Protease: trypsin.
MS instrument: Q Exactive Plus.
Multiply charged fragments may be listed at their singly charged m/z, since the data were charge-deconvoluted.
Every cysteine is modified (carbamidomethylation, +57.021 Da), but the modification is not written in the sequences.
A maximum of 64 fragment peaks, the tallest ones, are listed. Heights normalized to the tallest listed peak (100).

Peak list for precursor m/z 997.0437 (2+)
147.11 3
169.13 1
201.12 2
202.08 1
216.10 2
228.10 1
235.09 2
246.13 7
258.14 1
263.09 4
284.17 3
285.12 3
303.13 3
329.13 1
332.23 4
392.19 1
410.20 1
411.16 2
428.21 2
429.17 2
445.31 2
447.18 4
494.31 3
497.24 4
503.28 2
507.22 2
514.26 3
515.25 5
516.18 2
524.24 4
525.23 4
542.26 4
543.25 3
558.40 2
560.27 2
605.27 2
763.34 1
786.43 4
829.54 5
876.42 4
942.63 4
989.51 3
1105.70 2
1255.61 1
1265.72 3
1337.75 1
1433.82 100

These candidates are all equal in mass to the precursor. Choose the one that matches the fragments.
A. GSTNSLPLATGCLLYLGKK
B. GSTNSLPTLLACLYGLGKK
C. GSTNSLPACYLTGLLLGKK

C, that is, GSTNSLPACYLTGLLLGKK.

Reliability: very high, 99%
Ions assigned: y13 (1433.82), y8 (829.54), b6-18 (542.26), y3 (332.23), b5 (447.18), y9 (942.63), STN-18 internal (285.12), y1 (147.11), y11 (1265.72), STN internal (303.13), b6-17 (543.25), PACYL internal (605.27), y10 (1105.70), y4 (445.31), SL internal (201.12), TN internal (216.10), y5 (558.40), b5-18 (429.17), b6 (560.27), NS internal (202.08), PAC internal (329.13), b3-18 (228.10)